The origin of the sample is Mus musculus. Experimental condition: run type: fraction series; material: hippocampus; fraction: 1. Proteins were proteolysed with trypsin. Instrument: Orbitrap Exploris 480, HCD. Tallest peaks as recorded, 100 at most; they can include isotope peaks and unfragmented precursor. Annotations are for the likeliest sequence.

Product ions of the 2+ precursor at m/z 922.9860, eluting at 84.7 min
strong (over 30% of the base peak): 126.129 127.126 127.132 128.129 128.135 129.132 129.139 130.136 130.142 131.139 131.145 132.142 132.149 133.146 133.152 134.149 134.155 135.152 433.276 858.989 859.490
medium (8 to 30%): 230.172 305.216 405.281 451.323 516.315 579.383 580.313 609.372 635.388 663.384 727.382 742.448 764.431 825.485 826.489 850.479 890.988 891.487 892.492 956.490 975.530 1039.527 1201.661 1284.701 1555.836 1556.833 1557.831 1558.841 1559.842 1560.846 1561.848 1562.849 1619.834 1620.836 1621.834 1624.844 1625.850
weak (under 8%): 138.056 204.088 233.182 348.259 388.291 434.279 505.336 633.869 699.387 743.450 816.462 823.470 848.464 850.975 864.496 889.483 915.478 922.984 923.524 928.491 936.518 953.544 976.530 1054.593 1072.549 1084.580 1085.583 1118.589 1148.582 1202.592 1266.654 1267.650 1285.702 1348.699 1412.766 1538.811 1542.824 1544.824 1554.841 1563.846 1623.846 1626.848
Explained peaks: 129.139 (reporter ion), 129.132 (reporter ion), 130.136 (reporter ion), 127.126 (reporter ion), 128.129 (reporter ion), 130.142 (reporter ion), 134.149 (reporter ion), 128.135 (reporter ion), 133.146 (reporter ion), 127.132 (reporter ion), 131.145 (reporter ion), 131.139 (reporter ion), 132.142 (reporter ion), 134.155 (reporter ion), 133.152 (reporter ion), 135.152 (reporter ion), 132.149 (reporter ion), 126.129 (reporter ion), 433.276 (b(1)), 451.323 (y(1)), 890.988 (precursor-CH4SO++), 891.487 (precursor-CH4SO++ 13C), 305.216 (whole tag), 825.485 (y(4)-CH4SO), 892.492 (b(5)-CH4SO), 742.448 (y(3)), 405.281 (a(1)), 663.384 (b(3)-CH4SO), 579.383 (y(2)), 764.431 (b(4)-CH4SO), 516.315 (b(2)-CH4SO), 580.313 (b(2)), 1201.661 (y(7)-CH4SO), 956.490 (b(5)), 727.382 (b(3)), 826.489 (y(4)-CH4SO 13C), 1039.527 (b(6)-CH4SO), 953.544 (y(5)-CH4SO), 1054.593 (y(6)-CH4SO), 743.450 (y(3) 13C), 889.483 (y(4)), 1348.699 (y(8)-CH4SO), 699.387 (a(3)), 1118.589 (y(6)), 928.491 (a(5)), 922.984 (precursor++), 1202.592 (b(7)-CH4SO), 434.279 (b(1) 13C)
Peptide call: (+304.21)-QM(+15.99)FTQM(+15.99)YQK(+304.21), probability 99%
Elemental formula: C69[13C]14H131N15[15N]4O23S2; Calculated mass: 1843.9458 Da; Intensity explained: 75%; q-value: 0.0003; From protein: Annexin A7 (Anxa7, Q07076); Residues: 431-439; Species: Mus musculus